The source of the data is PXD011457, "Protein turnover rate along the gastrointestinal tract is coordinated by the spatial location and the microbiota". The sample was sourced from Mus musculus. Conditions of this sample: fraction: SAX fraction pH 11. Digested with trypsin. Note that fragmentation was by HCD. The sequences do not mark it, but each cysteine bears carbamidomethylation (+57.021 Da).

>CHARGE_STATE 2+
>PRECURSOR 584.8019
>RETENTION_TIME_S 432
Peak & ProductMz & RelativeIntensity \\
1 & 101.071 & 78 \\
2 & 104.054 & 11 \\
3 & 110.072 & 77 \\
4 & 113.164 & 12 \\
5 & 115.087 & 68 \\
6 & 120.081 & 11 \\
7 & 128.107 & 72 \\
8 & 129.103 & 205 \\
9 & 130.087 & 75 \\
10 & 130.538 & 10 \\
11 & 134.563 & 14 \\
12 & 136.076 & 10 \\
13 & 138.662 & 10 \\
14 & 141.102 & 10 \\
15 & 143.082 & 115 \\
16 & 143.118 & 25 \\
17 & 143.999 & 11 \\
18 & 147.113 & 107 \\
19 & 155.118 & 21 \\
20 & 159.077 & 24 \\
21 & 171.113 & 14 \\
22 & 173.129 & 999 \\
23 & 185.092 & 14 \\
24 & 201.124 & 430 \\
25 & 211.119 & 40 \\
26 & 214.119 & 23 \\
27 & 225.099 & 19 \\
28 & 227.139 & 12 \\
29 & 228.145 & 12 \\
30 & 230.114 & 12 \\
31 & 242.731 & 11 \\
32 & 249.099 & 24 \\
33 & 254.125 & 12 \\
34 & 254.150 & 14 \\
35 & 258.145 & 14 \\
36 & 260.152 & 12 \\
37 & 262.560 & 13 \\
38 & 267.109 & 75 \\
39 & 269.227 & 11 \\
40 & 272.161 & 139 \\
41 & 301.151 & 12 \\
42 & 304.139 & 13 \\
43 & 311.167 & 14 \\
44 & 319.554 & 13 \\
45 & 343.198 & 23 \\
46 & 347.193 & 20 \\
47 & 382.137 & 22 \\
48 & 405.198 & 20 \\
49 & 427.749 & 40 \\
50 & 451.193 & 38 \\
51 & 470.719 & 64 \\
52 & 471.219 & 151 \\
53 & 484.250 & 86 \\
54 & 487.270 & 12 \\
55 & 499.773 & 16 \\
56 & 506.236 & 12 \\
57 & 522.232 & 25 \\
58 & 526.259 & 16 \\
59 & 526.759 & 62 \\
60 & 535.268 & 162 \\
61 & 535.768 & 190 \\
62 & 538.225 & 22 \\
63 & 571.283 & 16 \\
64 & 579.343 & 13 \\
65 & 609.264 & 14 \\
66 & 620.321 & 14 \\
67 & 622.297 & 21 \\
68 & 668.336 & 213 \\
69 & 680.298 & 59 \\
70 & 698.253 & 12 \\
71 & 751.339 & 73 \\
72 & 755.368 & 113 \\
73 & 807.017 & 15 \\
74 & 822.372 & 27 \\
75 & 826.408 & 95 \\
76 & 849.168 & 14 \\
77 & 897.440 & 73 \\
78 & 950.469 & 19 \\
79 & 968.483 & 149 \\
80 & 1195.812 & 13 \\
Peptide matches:
  TVAAASPSHEAK	0.99
Chemical formula: C49H81N15O18
Calculated monoisotopic mass: 1167.5884 Da
Share of listed intensity explained: 69%
Measured neutral mass: 1167.589 Da
Order not shown by the fragments: T1-V2, E10-A11
Marked peaks: 147.113 -> y1; 347.193 -> y3; 484.250 -> y4; 571.283 -> y5; 668.336 -> y6; 755.368 -> y7; 826.408 -> y8; 897.440 -> y9; 968.483 -> y10; 201.124 -> b2; 272.161 -> b3; 343.198 -> b4; 129.103 -> y1-H2O; 130.087 -> y1-NH3; 405.198 -> y8-NH3++; 950.469 -> y10-H2O; 254.150 -> b3-H2O; 173.129 -> a2; 115.087 -> internal AA-CO; 143.082 -> internal AA; 143.118 -> internal VA-CO; 159.077 -> internal AS; 171.113 -> internal VA; 185.092 -> internal SP; 214.119 -> internal AAA; 225.099 -> internal SH; 230.114 -> internal AAS; 249.099 -> internal HE-H2O; 267.109 -> internal HE; 301.151 -> internal AAAS; 451.193 -> internal PSHE; 522.232 -> internal PSHEA; 110.072 -> immonium H